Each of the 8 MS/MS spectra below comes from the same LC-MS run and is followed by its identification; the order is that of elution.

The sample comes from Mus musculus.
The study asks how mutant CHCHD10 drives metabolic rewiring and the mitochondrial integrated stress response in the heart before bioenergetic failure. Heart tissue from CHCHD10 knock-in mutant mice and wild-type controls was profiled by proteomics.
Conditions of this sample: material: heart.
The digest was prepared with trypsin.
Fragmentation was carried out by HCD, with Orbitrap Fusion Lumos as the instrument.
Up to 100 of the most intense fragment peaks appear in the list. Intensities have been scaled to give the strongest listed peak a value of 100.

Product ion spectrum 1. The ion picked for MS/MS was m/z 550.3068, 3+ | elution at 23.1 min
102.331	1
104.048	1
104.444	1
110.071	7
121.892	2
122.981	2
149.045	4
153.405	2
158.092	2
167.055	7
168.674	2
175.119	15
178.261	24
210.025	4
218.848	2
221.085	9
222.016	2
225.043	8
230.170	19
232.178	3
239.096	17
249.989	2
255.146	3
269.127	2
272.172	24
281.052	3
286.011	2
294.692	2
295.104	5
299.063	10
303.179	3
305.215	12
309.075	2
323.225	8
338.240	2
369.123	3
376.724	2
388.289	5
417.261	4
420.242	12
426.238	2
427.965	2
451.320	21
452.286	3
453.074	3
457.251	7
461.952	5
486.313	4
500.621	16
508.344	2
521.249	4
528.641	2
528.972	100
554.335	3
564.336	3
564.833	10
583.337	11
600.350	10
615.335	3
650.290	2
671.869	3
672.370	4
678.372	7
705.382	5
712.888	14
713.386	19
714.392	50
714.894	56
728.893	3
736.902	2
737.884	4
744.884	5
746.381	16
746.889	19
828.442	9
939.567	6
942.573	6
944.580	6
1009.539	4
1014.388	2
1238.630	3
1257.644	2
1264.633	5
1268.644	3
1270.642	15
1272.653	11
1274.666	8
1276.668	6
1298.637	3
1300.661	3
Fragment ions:
y(1) 175.119
y(2) 303.179
y(4) 521.249
y(5) 650.290
y(7)²⁺ 615.335
b(1) 420.242
b(4)²⁺ 564.833
b(5)²⁺ 600.350
b(7)²⁺ 737.884
y(1)-NH3 158.092
y(4)-CH4SO 457.251
y(7)-CH4SO²⁺ 583.337
b(7)-H2O²⁺ 728.893
p-CH4SO³⁺ 528.972
tag ion 305.215
Match: [+304.2071]-DK[+304.2071]FEAM[+15.9949]QR (90%)
Bonds covered: 6 of 7
From protein: Nexilin (Nexn, A0A0G2JEX1)
Species: Mus musculus
Observed mass: 1647.899 Da

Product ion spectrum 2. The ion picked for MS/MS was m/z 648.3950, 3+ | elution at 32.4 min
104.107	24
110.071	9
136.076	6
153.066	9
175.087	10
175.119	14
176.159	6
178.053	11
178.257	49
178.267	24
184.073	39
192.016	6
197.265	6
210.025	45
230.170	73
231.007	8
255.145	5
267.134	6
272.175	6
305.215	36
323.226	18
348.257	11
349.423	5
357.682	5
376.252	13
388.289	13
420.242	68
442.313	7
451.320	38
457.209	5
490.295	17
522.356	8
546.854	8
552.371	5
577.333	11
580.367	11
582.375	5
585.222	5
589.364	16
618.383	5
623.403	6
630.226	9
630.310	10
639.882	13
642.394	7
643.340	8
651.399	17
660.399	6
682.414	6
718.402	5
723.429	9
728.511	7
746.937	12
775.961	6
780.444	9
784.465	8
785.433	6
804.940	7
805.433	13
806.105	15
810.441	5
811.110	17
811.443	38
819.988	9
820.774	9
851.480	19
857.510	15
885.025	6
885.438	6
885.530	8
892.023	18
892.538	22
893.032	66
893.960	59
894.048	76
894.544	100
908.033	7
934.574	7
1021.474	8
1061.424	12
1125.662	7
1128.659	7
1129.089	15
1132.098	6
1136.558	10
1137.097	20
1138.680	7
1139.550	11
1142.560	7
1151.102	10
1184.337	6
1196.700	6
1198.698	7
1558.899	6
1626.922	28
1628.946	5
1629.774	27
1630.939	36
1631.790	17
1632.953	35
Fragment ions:
y(1) 451.320
y(2) 580.367
y(3) 651.399
y(4) 780.444
y(5) 851.480
y(6)²⁺ 642.394
y(9)²⁺ 784.465
b(1) 376.252
b(2) 490.295
b(3) 589.364
b(4) 660.399
b(5)²⁺ 546.854
b(6)²⁺ 582.375
b(8)²⁺ 682.414
b(9)²⁺ 746.937
y(9)-NH3²⁺ 775.961
a(1) 348.257
tag ion 305.215
Match: [+304.2071]-ANVAK[+304.2071]AEAEK[+304.2071] (90%)
Bonds covered: 9 of 9
From protein: Large ribosomal subunit protein bL12m (Mrpl12, Q9DB15)
Species: Mus musculus
Observed mass: 1942.163 Da

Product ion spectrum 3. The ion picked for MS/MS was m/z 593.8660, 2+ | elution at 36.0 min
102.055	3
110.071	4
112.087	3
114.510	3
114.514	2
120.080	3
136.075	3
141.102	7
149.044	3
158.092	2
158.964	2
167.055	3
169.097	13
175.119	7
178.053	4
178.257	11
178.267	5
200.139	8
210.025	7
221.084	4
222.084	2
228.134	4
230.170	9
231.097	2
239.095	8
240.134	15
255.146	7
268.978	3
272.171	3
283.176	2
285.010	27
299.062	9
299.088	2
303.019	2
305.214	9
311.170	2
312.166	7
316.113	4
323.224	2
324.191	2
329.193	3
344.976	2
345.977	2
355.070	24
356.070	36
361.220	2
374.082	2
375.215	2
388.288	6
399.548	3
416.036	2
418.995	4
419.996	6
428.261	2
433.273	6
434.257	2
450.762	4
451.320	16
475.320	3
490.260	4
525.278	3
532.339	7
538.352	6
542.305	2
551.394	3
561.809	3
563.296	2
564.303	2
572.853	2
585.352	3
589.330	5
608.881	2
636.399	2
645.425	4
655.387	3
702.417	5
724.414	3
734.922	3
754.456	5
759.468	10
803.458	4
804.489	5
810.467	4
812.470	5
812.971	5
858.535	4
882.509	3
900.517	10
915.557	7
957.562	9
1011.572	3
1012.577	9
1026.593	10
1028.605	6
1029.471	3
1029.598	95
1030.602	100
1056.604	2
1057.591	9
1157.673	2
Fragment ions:
y(1) 175.119
y(2) 272.171
y(3) 329.193
y(4) 428.261
y(5) 542.305
y(6) 655.387
y(7) 754.456
b(1) 433.273
b(2) 532.339
b(3) 645.425
b(4) 759.468
b(5) 858.535
b(6) 915.557
y(1)-NH3 158.092
y(2)-NH3 255.146
y(3)-NH3 312.166
y(5)-NH3 525.278
p-NH3²⁺ 585.352
Imm-R-NH3 112.087
tag ion 305.214
Match: [+304.2071]-QVLNVGPR (90%)
Bonds covered: 7 of 7
Observed mass: 1185.717 Da

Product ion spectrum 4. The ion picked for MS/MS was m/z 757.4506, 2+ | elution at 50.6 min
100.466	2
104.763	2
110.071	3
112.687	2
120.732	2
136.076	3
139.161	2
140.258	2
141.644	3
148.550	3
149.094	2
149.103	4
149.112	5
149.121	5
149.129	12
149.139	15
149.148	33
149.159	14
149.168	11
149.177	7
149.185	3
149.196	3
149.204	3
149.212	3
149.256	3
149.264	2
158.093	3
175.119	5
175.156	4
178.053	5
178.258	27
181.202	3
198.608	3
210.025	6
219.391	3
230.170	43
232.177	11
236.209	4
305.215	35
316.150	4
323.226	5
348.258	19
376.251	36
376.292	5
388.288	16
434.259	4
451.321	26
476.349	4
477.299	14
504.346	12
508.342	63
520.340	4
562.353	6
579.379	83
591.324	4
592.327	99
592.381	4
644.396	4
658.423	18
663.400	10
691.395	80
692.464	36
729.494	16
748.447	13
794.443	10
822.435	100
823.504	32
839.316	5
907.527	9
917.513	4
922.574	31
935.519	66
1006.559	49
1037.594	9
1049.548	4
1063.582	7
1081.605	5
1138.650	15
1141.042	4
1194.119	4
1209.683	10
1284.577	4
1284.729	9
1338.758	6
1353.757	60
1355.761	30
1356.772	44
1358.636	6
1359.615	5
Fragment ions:
y(1) 451.321
y(2) 508.342
y(3) 579.379
y(4) 692.464
y(5) 823.504
y(6) 922.574
y(7) 1037.594
y(8) 1138.650
b(1) 376.251
b(2) 477.299
b(3) 592.327
b(4) 691.395
b(5) 822.435
b(6) 935.519
b(7) 1006.559
b(8) 1063.582
y(3)-NH3 562.353
b(6)-H2O 917.513
a(1) 348.258
a(4) 663.400
a(5) 794.443
a(6) 907.527
p-H2O²⁺ 748.447
internal-TDV 316.150
tag ion 305.215
Match: [+304.2071]-ATDVMIAGK[+304.2071] (99%)
Bonds covered: 8 of 8
Observed mass: 1512.887 Da

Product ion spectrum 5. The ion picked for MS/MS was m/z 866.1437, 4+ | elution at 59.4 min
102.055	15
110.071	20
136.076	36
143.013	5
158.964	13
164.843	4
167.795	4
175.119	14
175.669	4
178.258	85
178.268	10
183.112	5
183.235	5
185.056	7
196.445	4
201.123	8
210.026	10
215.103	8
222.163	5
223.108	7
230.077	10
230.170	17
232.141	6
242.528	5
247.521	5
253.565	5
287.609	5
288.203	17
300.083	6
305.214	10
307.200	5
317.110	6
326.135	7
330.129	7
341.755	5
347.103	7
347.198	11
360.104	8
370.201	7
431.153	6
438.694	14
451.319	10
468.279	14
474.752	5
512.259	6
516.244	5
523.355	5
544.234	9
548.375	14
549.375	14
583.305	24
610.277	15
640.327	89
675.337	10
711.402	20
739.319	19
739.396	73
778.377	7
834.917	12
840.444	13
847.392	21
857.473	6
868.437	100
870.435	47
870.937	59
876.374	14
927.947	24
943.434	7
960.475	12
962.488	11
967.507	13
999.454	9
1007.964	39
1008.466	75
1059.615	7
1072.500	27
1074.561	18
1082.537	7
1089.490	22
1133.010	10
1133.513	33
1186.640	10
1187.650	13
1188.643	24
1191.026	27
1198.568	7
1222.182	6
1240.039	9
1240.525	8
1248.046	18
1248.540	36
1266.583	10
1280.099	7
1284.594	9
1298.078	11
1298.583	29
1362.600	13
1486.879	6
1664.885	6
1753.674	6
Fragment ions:
y(1) 175.119
y(2) 232.141
y(5) 610.277
y(6) 739.319
y(7) 876.374
y(7)²⁺ 438.694
y(9) 1072.500
y(11) 1298.583
y(13)²⁺ 778.377
y(14)²⁺ 834.917
y(15)²⁺ 870.435
y(16)²⁺ 927.947
y(17)²⁺ 1007.964
y(18)²⁺ 1089.490
y(19)²⁺ 1133.010
y(21)²⁺ 1248.046
b(1) 468.279
b(2) 583.305
b(3) 640.327
b(4) 739.396
b(5) 868.437
b(6) 967.507
b(7) 1082.537
b(9) 1284.594
y(17)-NH3²⁺ 999.454
b(9)-H2O 1266.583
a(4) 711.402
a(5) 840.444
internal-VD 215.103
internal-VDD 330.129
internal-C[+57.0215]DA 347.103
Imm-E 102.055
Imm-H 110.071
Imm-Y 136.076
tag ion 305.214
y(15)²⁺ 13C 870.937
y(17)²⁺ 13C 1008.466
y(21)²⁺ 13C 1248.540
Match: [+304.2071]-YDGVEVDDSYC[+57.0215]DALTRPEPVHEFC[+57.0215]AGR (90%)
Bonds covered: 21 of 26
From protein: ADAMTS-like protein 2 (Adamtsl2, Q7TSK7)
Species: Mus musculus
Observed mass: 3460.546 Da

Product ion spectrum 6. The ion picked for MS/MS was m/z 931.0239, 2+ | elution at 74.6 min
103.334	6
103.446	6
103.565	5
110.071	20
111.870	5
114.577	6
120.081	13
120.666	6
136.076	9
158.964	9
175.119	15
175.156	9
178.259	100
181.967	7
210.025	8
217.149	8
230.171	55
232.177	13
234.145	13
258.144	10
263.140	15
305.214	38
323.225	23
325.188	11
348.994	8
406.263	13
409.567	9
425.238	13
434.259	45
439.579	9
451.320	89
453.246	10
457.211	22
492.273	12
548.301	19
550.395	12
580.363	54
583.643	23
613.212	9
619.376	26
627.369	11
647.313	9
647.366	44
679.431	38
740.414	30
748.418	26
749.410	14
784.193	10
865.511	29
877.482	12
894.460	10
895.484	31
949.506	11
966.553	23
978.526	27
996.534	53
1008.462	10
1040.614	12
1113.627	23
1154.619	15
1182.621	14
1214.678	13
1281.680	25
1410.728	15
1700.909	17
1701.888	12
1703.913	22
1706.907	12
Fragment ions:
y(1) 451.320
y(2) 580.363
y(3) 679.431
y(4) 865.511
y(5) 966.553
y(6) 1113.627
y(7) 1214.678
b(1) 434.259
b(3) 548.301
b(4) 647.366
b(5) 748.418
b(6) 895.484
b(7) 996.534
b(8) 1182.621
b(9) 1281.680
b(10) 1410.728
b(6)-H2O 877.482
b(7)-H2O 978.526
a(1) 406.263
a(4) 619.376
a(8) 1154.619
internal-GVT 258.144
Imm-F 120.081
tag ion 305.214
Match: [+304.2071]-EGGVTFTWVEK[+304.2071] (99%)
Bonds covered: 9 of 10
From protein: Signal transducer and activator of transcription 3 (Stat3, P42227)
Species: Mus musculus
Observed mass: 1860.033 Da

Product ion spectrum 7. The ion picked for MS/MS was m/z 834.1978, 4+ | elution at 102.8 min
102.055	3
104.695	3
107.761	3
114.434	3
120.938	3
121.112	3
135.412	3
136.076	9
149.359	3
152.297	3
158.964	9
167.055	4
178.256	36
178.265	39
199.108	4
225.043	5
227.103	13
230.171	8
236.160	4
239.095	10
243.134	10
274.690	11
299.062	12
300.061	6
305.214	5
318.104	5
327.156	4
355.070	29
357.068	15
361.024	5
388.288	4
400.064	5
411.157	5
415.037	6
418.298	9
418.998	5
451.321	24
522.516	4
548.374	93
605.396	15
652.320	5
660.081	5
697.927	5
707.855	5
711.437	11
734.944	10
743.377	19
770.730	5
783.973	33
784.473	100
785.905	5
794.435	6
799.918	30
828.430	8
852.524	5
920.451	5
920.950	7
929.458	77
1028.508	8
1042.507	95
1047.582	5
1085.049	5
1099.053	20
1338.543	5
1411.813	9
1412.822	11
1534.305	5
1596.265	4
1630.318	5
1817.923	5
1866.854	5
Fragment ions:
y(1) 451.321
y(2) 548.374
y(2)²⁺ 274.690
y(3) 711.437
b(8)²⁺ 707.855
b(9)²⁺ 743.377
b(10)²⁺ 799.918
b(11)²⁺ 828.430
b(13)²⁺ 929.458
b(15)²⁺ 1042.507
b(16)²⁺ 1099.053
b(13)-H2O²⁺ 920.451
b(13)-NH3²⁺ 920.950
internal-PE-CO 199.108
internal-PE 227.103
internal-EL 243.134
Imm-E 102.055
Imm-Y 136.076
tag ion 305.214
Match: [+304.2071]-YYRSPWEQAIGSDPELLEALYPK[+304.2071] (90%)
Bonds covered: 10 of 22
From protein: Myozenin-2 (Myoz2, Q9JJW5)
Species: Mus musculus
Observed mass: 3332.762 Da

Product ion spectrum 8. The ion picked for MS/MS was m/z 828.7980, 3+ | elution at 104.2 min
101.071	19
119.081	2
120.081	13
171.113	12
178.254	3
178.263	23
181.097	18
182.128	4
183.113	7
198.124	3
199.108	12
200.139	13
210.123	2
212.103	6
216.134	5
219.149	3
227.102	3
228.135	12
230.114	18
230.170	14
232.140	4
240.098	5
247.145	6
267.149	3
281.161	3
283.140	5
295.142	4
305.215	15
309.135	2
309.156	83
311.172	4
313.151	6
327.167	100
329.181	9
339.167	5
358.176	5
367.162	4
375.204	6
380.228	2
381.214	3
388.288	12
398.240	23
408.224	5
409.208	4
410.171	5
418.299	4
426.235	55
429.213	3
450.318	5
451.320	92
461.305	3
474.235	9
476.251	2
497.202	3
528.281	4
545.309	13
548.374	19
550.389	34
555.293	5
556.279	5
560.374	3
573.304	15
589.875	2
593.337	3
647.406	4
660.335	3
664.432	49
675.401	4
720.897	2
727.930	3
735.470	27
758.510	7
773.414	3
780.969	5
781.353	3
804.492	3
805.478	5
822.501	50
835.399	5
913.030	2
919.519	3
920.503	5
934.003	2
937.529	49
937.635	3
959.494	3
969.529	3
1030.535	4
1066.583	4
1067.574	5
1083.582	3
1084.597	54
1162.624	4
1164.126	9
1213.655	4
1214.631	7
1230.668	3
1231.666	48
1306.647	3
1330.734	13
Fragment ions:
y(2) 232.140
y(3)²⁺ 181.097
y(6) 660.335
y(7) 773.414
y(8) 959.494
y(9) 1030.535
y(11) 1306.647
y(13)²⁺ 934.003
y(14)²⁺ 969.529
b(1) 418.299
b(5)²⁺ 589.875
b(7)²⁺ 727.930
b(10)²⁺ 913.030
Imm-Q 101.071
Imm-F 120.081
tag ion 305.215
Match: [+304.2071]-LEAQK[+304.2071]FEAWLAEVEGR (90%)
Bonds covered: 10 of 15
From protein: Formin-binding protein 1 (Fnbp1, Q80TY0)
Species: Mus musculus
Observed mass: 2483.372 Da